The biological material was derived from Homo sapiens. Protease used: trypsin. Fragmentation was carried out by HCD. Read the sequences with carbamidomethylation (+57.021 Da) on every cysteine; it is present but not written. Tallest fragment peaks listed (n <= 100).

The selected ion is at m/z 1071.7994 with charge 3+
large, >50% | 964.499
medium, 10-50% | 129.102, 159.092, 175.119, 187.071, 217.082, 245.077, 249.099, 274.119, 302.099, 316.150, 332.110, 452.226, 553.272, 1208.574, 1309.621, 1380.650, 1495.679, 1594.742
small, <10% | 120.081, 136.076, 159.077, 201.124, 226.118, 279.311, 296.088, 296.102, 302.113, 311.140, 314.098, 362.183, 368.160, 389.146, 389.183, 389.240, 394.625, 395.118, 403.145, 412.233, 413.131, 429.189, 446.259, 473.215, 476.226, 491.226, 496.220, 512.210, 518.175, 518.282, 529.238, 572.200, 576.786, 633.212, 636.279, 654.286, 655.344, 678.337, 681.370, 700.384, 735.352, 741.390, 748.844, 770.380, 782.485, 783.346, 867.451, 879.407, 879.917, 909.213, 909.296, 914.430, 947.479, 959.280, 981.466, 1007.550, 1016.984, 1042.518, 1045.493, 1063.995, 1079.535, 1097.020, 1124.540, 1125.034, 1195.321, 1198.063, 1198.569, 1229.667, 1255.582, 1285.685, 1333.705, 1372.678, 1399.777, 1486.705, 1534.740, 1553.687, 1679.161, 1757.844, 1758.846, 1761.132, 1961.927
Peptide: GEDESWDFGTGAGFYVDATEDPWKTNYR
Est. probability: 99%
Molecular formula: C144H193N35O50 | Calculated mass: 3212.3636 Da | Precursor mass error: +4.0 ppm | Intensity explained: 65% | Measured neutral mass: 3212.376 Da
Peak labels:
Imm-F	120.081
Imm-Y	136.076
a2	159.077
Imm-W	159.092
y1	175.119
b2	187.071
int. ES	217.082
int. ED	245.077
int. SW	274.119
b3	302.099
int. WD	302.113
int. FY	311.140
int. DES-H2O	314.098
int. DES	332.110
int. GFY	368.160
int. SWD	389.146
int. PWK	412.233
b4-H2O	413.131
y3	452.226
b5	518.175
y4	553.272
y5	681.370
y6	867.451
y14 2+	879.407
y7-NH3	947.479
y7	964.499
y16 2+	981.466
y17 2+	1016.984
y18 2+	1045.493
y8	1079.535
y20 2+	1124.540
y20 2+ 13C	1125.034
y21 2+	1198.063
y21 2+ 13C	1198.569
y9	1208.574
y22 2+	1255.582
y10	1309.621
y11	1380.650
y12	1495.679
y13	1594.742
y14	1757.844
y14 13C	1758.846
y16	1961.927